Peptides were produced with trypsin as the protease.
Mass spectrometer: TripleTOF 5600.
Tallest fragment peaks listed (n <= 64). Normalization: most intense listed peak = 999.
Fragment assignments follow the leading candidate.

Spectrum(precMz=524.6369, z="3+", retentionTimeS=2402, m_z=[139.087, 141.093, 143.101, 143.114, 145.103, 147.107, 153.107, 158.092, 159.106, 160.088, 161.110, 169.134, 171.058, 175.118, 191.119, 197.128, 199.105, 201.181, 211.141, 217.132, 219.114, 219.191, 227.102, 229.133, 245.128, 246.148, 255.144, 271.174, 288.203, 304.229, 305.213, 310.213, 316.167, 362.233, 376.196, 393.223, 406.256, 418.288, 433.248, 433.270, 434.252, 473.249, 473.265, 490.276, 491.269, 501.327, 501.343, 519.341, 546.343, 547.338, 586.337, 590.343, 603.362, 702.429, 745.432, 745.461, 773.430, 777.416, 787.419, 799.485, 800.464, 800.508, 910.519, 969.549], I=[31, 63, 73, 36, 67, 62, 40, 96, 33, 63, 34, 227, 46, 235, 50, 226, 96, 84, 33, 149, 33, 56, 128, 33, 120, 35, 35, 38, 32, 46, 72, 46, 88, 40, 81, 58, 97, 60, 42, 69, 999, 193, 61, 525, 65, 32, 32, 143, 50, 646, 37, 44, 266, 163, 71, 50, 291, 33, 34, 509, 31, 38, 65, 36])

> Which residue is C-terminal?
Arginine, i.e. R.

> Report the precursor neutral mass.
Using (m/z − 1.00728) × 3, the mass is 1570.889 Da.

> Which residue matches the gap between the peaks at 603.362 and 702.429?
The gap amounts to 99.067; the matching residue is valine (V) at residue mass 99.068.

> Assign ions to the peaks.
y1 at 175.118, y3 at 393.223, y4 at 490.276, y5 at 603.362, y6 at 702.429, y7 at 799.485, b1 at 434.252, b2 at 547.338, b4 at 773.430, b6 at 969.549, y1-NH3 at 158.092, y2-NH3 at 229.133, y3-NH3 at 376.196, y4-NH3 at 473.249, y5-NH3 at 586.337, y8-H2O at 910.519, a1 at 406.256, a2 at 519.341, a4 at 745.432, PV-CO internal at 169.134, FA-CO internal at 191.119, PV internal at 197.128, PF-CO internal at 217.132, FA internal at 219.114, PE internal at 227.102, PF internal at 245.128, PVI internal at 310.213, PFA internal at 316.167, whole tag at 305.213

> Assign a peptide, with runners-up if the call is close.
[iTRAQ8plex]-ELPEPVIPFAR (confident)